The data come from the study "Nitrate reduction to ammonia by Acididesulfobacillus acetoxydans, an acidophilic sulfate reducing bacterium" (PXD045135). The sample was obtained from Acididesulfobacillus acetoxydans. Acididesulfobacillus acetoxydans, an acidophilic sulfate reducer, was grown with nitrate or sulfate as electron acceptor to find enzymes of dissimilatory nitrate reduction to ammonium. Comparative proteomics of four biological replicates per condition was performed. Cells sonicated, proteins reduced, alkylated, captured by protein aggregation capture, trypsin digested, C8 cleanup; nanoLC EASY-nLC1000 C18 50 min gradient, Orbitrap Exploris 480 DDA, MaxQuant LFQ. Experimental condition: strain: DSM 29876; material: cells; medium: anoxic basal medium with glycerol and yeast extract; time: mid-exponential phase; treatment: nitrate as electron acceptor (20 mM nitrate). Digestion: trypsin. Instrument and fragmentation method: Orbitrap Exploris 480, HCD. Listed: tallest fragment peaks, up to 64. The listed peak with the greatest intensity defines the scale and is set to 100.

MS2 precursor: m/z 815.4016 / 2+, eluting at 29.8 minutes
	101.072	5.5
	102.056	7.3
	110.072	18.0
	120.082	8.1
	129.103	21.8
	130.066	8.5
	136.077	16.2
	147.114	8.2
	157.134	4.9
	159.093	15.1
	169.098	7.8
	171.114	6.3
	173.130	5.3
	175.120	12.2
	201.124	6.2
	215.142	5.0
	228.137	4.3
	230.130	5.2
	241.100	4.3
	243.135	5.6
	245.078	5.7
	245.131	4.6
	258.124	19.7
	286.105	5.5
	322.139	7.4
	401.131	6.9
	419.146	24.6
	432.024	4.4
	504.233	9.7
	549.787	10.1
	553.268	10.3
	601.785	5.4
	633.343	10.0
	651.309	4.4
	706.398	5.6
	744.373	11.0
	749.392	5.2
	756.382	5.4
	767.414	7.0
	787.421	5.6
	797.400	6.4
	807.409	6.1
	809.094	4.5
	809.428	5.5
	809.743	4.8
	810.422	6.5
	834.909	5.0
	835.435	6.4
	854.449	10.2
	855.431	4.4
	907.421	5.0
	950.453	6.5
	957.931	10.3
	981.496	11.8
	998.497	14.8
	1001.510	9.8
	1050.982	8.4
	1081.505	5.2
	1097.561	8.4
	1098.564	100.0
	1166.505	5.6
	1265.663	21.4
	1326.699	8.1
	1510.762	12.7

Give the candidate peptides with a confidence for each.
SSEDLPFSTIYSQR
Estimated confidence: secure, 99%

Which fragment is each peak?
imm. Q 101.07
imm. E 102.06
imm. F 120.08
imm. Y 136.08
y1 175.12
b3-H2O 286.11
b4-H2O 401.13
b4 419.15
y9 2+ 549.79
y4 553.27
y6-H2O 749.39
y6 767.41
y7 854.45
y8 1001.51
y9 1098.56
y11 1326.70
Apparently also in the isolation window: WAIETGYIGTSPAVYETAQMKK (3+, m/z 815.41): y1 147.11, b2 258.12, y6 706.40, y7 835.44, y11 1265.66, y14 1510.76